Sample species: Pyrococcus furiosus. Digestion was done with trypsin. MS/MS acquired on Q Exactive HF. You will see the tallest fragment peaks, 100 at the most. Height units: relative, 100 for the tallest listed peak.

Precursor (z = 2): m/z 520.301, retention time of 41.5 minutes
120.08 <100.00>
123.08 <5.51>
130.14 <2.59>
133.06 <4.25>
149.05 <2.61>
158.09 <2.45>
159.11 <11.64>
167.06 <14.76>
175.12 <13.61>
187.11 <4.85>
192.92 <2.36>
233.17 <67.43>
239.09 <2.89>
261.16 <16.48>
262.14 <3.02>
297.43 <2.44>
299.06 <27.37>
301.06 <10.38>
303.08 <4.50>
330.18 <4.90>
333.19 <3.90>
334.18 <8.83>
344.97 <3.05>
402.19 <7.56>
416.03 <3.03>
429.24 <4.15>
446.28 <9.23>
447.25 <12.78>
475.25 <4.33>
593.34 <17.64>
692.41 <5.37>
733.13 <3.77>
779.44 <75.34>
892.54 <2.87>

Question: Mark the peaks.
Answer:
  175.12 y1
  333.19 y3
  446.28 y4
  593.34 y5
  692.41 y6
  779.44 y7
  261.16 b2
  158.09 y1-NH3
  330.18 b3-H2O
  233.17 a2
  187.11 internal SV
  334.18 internal SVF
  120.08 imm F

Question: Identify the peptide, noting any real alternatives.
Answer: FISVFLSAR [confident, 99%]